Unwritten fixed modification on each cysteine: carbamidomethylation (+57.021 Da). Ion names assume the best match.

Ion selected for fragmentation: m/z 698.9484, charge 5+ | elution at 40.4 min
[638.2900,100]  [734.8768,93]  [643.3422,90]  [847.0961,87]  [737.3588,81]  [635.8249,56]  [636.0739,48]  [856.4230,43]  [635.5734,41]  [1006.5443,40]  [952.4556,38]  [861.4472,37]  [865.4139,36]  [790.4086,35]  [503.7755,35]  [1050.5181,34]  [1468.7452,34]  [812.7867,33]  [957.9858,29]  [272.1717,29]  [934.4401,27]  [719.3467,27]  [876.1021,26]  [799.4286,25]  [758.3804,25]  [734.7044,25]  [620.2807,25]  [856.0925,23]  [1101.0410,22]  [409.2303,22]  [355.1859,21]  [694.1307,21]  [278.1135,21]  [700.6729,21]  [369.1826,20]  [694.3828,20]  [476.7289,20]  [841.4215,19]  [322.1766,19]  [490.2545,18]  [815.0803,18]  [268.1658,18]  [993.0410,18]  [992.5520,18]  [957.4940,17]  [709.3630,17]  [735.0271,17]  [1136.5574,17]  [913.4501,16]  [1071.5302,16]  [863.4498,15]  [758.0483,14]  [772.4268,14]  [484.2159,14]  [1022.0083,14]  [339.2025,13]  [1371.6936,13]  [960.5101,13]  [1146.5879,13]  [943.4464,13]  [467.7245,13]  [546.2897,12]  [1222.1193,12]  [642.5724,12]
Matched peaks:
b7: 638.2900
y13²⁺: 734.8768
y5: 643.3422
y24³⁺: 847.0961
b8: 737.3588
b10: 952.4556
y7: 861.4472
b9: 865.4139
y6: 790.4086
y19²⁺: 1050.5181
y13: 1468.7452
y2: 272.1717
b10-H2O: 934.4401
b8-H2O: 719.3467
y25³⁺: 876.1021
y21³⁺ isotope: 758.3804
b7-H2O: 620.2807
y20²⁺: 1101.0410
y3: 409.2303
y19³⁺: 700.6729
b8²⁺: 369.1826
b10²⁺: 476.7289
y5²⁺: 322.1766
y13³⁺: 490.2545
PGL internal: 268.1658
y17²⁺: 957.4940
a8: 709.3630
y21²⁺: 1136.5574
y15²⁺: 863.4498
y21³⁺: 758.0483
b5: 484.2159
y18²⁺: 1022.0083
PGLA internal: 339.2025
y12: 1371.6936
y8: 960.5101
y10: 1146.5879
b10-H2O²⁺: 467.7245
y4: 546.2897
First choice: THTSGPGVQSPGLATGESTEKPPQGEVAFPHHPR, almost certain
Molecular formula: C151H232N46O50 | Calculated mass: 3489.7025 Da | Mass error: +0.9 ppm | Backbone bonds with an ion: 21 of 33 | Source protein: Zinc finger protein 446 (ZNF446, Q9NWS9) | Neutral mass: 3489.706 Da | Order not shown by the fragments: T1-G5, P6-G7, P11-L13, S18-T19, E20-K21, P23-Q24, G25-E26, P33-R34

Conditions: This sample is of Homo sapiens origin. For digestion, trypsin was used. Peptide fragmentation: HCD.